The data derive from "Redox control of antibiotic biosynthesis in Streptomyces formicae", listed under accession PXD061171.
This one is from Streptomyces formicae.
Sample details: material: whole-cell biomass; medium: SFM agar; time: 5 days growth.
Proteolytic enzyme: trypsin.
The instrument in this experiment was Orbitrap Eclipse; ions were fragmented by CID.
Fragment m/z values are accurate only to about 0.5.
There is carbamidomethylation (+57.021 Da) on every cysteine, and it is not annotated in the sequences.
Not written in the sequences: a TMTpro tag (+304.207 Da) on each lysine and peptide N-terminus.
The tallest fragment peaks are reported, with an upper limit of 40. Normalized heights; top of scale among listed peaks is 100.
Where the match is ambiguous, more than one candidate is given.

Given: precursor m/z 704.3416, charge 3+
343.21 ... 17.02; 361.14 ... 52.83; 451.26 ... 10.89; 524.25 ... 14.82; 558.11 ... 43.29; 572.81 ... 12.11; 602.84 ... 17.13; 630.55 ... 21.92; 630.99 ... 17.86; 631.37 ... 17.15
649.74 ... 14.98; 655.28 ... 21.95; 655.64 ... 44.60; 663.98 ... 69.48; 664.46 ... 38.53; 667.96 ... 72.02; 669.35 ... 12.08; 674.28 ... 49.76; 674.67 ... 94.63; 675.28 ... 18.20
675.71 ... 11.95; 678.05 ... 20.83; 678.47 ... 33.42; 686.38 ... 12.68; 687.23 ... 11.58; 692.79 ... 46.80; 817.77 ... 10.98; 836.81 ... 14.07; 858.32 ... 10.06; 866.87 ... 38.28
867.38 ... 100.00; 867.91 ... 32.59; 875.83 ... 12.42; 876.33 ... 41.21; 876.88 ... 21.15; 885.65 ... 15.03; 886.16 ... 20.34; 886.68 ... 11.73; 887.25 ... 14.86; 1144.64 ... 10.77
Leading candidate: AEQDLWTEATDSVPTGS (confidence 0.60); else none of these (confidence 0.40)
Identified fragments: 343.21: y4-H2O, 361.14: y4, 630.55: b8-H2O++, 674.67: b9++, 866.87: b13-H2O++, 876.33: b13++